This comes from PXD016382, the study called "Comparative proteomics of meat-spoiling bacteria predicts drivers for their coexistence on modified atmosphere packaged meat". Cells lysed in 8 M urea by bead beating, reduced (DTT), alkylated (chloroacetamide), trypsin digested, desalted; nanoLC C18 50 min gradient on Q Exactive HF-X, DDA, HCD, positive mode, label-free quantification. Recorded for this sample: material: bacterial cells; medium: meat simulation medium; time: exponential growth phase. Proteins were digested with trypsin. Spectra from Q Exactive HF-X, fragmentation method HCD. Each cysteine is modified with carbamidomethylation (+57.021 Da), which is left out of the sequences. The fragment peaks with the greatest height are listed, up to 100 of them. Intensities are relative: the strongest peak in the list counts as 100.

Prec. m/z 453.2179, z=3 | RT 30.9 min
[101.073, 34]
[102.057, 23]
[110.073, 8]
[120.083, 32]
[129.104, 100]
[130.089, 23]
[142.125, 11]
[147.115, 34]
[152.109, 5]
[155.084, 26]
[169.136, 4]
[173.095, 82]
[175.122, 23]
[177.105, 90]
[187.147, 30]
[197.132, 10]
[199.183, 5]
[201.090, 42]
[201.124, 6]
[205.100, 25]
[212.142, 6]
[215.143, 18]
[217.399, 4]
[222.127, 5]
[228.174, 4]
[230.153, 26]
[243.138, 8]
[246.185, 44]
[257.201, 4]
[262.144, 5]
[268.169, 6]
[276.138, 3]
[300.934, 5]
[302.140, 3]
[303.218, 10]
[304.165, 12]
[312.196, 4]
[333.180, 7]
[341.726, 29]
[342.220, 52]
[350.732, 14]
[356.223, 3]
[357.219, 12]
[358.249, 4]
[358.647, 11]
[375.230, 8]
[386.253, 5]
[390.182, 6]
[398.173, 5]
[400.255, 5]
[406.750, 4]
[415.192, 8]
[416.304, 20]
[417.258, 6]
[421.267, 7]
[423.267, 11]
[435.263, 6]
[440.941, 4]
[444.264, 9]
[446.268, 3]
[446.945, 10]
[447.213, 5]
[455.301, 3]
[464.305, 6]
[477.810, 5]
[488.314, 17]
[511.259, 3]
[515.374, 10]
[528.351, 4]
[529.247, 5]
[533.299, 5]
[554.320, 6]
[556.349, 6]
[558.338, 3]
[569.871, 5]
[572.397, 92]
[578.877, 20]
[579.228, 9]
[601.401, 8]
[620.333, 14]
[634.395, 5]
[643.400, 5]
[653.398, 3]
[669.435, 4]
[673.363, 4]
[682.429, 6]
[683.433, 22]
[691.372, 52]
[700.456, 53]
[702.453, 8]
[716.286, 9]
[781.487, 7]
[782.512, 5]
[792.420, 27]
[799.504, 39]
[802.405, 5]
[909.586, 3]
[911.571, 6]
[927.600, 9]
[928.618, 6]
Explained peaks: y1 +R at 175.122 | y2 +E at 304.165 | y4 +CD at 579.228 | y5 +H at 716.286 | y5 2+ at 358.647 | y6 2+ +I at 415.192 | y8 2+ +DI at 529.247 | b4-H2O at 398.173 | b5-H2O at 511.259 | a1 at 101.073 | precursor-H2O 3+ at 447.213 | immonium E at 102.057 | immonium H at 110.073
Top candidate: QATDIIHCDER [0.90]
Chemical formula: C54H88N18O21S
Error: +16.7 ppm
Intensity explained: 10%
Bonds covered: 6 of 10
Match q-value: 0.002
Source protein: 2-succinyl-5-enolpyruvyl-6-hydroxy-3-cyclohexene-1-carboxylate synthase (menD, A0A7Z8CZF7)
Taxon: Carnobacterium divergens
Residues the ladder does not order: Q1-T3, D4-I5, C8-D9
Further peaks fit a co-eluting peptide: AETKKPTLIEVK, charge 3, m/z 452.95; its peaks: y1 at 147.115 | b2 at 201.090 | y2 at 246.185 | b3 at 302.140 | y3 at 375.230 | y4 at 488.314 | y5 at 601.401 | y6 at 702.453 | y7 at 799.504 | y8 at 927.600